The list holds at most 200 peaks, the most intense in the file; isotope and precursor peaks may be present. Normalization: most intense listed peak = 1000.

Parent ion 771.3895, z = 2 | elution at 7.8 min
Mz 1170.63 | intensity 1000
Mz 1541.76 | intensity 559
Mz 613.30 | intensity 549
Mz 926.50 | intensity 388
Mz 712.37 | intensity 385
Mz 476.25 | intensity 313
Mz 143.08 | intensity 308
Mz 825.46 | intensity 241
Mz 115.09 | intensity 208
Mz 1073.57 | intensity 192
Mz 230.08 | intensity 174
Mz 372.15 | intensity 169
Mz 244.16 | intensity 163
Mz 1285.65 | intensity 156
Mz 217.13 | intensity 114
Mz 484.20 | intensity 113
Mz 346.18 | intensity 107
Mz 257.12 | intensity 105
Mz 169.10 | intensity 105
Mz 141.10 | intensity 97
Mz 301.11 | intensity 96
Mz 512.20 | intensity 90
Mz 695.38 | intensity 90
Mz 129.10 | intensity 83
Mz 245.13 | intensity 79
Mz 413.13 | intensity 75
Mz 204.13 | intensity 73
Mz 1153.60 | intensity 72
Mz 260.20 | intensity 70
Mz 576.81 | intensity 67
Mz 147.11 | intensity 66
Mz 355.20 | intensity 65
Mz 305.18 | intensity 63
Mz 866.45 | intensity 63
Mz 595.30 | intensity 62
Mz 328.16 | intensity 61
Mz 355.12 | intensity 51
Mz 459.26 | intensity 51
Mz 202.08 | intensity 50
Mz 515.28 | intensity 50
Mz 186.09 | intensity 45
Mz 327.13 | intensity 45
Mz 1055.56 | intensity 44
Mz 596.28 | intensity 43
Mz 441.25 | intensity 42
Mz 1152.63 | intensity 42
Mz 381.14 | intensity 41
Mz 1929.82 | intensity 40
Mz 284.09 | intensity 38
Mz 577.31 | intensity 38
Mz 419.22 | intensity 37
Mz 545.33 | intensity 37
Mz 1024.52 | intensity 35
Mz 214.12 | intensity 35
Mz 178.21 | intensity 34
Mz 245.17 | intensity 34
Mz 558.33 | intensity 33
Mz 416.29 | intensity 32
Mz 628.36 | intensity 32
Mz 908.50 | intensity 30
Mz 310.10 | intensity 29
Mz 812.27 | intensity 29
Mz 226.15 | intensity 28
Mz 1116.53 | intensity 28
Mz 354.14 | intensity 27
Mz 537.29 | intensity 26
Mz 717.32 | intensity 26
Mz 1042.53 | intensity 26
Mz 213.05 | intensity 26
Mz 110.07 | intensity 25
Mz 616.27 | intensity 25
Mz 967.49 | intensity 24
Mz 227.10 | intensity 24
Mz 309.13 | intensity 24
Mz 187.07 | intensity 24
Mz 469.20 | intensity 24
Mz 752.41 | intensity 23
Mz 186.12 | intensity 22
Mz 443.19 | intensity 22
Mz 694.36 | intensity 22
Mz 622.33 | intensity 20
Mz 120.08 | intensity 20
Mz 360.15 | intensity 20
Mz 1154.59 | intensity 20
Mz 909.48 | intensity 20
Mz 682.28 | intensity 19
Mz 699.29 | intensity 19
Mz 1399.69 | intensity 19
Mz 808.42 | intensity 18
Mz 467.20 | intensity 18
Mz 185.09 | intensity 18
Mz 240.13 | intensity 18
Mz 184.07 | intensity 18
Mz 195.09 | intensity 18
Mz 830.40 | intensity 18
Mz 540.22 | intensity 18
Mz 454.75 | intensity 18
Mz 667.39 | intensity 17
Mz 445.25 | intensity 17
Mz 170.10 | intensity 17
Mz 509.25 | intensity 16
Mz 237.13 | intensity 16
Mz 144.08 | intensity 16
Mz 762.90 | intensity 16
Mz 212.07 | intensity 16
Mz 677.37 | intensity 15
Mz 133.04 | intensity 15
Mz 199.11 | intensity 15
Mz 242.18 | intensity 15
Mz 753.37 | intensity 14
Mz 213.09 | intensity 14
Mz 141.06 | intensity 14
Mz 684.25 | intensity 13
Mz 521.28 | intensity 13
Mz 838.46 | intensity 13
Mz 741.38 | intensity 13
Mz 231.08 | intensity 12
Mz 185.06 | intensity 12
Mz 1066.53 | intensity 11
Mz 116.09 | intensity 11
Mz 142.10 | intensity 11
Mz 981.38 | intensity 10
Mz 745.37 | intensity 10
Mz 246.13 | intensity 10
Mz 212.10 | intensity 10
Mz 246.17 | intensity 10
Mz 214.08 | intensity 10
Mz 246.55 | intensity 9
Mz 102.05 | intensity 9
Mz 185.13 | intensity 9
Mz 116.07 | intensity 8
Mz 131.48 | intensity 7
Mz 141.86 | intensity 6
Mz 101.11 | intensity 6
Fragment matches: y1 147.11 | y2 204.13 | y3 305.18 | y4 419.22 | y5 476.25 | y6 613.30 | y7 712.37 | y8 825.46 | y9 926.50 | y10 1073.57 | y10++ 537.29 | y11 1170.63 | y12 1285.65 | y13 1399.69 | b2 143.08 | b3 257.12 | b4 372.15 | b5 469.20 | b6 616.27 | b7 717.32 | b8 830.40 | b10 1066.53 | y1-H2O 129.10 | y2-H2O 186.12 | y6-H2O 595.30 | y6-NH3 596.28 | y7-H2O 694.36 | y8-NH3 808.42 | y9-H2O 908.50 | y9-NH3 909.48 | y9-H2O++ 454.75 | y10-H2O 1055.56 | y11-NH3 1153.60 | y11-H2O++ 576.81 | b4-H2O 354.14 | b4-NH3 355.12 | a2 115.09 | precursor 1541.76 | DP-CO internal 185.09 | AN internal 186.09 | HG internal 195.09 | ND-CO internal 202.08 | DP internal 213.09 | PF-CO internal 217.13 | ND internal 230.08 | VH internal 237.13 | PF internal 245.13 | AND internal 301.11 | NDP internal 327.13 | PFT-H2O internal 328.16 | PFT internal 346.18 | DPF internal 360.15 | PFTIV internal 558.33 | PFTIVH internal 695.38 | imm K 101.11 | imm H 110.07 | imm F 120.08 | a2 13C 116.09 | b2 13C 144.08 | ND internal 13C 231.08 | PF internal 13C 246.13
Candidate: AANDPFTIVHGNTGK - 99%
Modified residues: none
Elemental formula: C67H104N20O22
Calculated monoisotopic mass: 1540.7634 Da
Precursor mass error: +0.7 ppm
Matched intensity: 75%
Backbone bonds with an ion: 13 of 14
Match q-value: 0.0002
Neutral mass: 1540.764 Da

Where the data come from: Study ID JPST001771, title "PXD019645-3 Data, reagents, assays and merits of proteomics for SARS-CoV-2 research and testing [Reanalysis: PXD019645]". Sample details: material: cells. Digest: trypsin. Spectra from Orbitrap Fusion Lumos.